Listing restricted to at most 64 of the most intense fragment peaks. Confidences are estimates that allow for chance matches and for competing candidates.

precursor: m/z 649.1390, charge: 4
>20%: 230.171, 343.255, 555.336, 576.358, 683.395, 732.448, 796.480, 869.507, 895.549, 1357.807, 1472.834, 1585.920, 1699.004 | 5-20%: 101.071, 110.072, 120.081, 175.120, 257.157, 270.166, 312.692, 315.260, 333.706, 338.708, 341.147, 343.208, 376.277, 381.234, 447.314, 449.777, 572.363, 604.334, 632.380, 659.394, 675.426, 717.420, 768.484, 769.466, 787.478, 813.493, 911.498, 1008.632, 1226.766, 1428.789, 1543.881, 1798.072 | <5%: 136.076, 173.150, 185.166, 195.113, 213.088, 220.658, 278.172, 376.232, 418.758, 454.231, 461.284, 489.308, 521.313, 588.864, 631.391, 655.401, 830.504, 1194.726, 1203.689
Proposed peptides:
* [+229.1629]-IPDQLVILDMK[+229.1629]HGVEAK[+229.1629] (prob. 0.99)
PTMs: a TMT 6/10/11-plex tag on the N-terminus, a TMT 6/10/11-plex tag on K11 and a TMT 6/10/11-plex tag on K17; Mass error: -0.5 ppm; Backbone bonds with an ion: 15 of 16; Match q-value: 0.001; From protein: Transmembrane emp24 domain-containing protein 10 (TMED10, P49755); Position in protein: 117-133; Measured neutral mass: 2592.527 Da
Fragment assignments: 376.277 [y1], 447.314 [y2], 576.358 [y3], 675.426 [y4], 732.448 [y5], 869.507 [y6], 1226.766 [y7], 1357.807 [y8], 1472.834 [y9], 1585.920 [y10], 1699.004 [y11], 1798.072 [y12], 343.255 [b1], 555.336 [b3], 683.395 [b4], 796.480 [b5], 895.549 [b6], 1008.632 [b7], 315.260 [a1], 655.401 [a4], 768.484 [a5], 213.088 [internal PD], 341.147 [internal PDQ], 454.231 [internal PDQL], 489.308 [internal MK[+229.1629]], 604.334 [internal DMK[+229.1629]], 717.420 [internal LDMK[+229.1629]], 101.071 [imm Q], 110.072 [imm H], 230.171 [cleaved tag]

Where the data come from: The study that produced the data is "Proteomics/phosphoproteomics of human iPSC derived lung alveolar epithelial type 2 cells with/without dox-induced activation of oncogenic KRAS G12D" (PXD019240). The sample under study is from Homo sapiens. Experimental condition: strain: iPSC line with NKX2-1 GFP and SFTPC tdTomato reporters; material: iPSC-derived alveolar epithelial type 2 cells; genotype: doxycycline-inducible KRAS G12D in AAVS1; extract: whole proteome; tmt mix: doxycycline vs vehicle. Protease for the digest: trypsin. Instrument for these spectra: Q Exactive HF-X. Fragments with a clear isotope pattern were recalculated as singly charged ions.